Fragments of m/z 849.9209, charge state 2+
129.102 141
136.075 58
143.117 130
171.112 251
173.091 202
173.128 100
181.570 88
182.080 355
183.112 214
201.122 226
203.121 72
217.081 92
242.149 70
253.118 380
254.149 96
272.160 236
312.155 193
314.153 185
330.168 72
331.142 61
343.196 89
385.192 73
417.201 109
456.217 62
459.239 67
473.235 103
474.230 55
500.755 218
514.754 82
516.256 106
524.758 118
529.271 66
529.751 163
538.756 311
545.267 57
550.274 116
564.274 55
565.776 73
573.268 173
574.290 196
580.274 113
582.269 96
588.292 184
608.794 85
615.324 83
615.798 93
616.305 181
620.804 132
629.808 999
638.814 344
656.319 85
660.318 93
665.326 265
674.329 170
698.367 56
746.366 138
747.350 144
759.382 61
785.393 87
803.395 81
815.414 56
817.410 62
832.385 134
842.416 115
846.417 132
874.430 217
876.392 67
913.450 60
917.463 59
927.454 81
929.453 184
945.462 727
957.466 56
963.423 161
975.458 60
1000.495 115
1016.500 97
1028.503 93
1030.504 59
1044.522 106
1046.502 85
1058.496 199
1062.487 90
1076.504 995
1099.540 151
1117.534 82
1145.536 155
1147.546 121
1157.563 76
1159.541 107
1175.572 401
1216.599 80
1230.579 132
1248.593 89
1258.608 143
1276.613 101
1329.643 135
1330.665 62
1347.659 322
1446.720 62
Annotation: y1 = 182.080; y2 = 253.118; b2 = 201.122; b3 = 330.168; b4 = 417.201; b8 = 746.366; b9 = 803.395; b10 = 874.430; b11 = 945.462; b11++ = 473.235; b12 = 1076.504; b12++ = 538.756; b13 = 1175.572; b13++ = 588.292; b14 = 1276.613; b14++ = 638.814; b15 = 1347.659; b15++ = 674.329; b16 = 1446.720; b17++ = 759.382; b2-H2O = 183.112; b3-H2O = 312.155; b5-H2O = 456.217; b9-H2O = 785.393; b11-H2O = 927.454; b12-H2O = 1058.496; b12-H2O++ = 529.751; b13-H2O = 1157.563; b14-H2O = 1258.608; b14-H2O++ = 629.808; b15-H2O = 1329.643; b15-H2O++ = 665.326; a2 = 173.128; a11 = 917.463; internal-AV-CO = 143.117; internal-AV = 171.112; internal-TA = 173.091; internal-SE = 217.081; internal-AVA = 242.149; internal-VTA-H2O = 254.149; internal-VTA = 272.160; internal-GAAM = 331.142; internal-TAVA = 343.196; immonium Y = 136.075
Peptide call: LSESGSGKGAAMVTAVAY - 0.99
PTMs: none
Matched intensity: 62%
Backbone bonds with an ion: 13 of 17
Organism: Homo sapiens
Order not fixed by the main ion series: L1-S2, G5-K8

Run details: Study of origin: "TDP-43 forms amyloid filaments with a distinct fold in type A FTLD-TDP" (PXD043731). This one is from Homo sapiens. The peptides come from proteins digested with chymotrypsin. Tandem mass spectra were obtained on Orbitrap Eclipse by means of HCD fragmentation.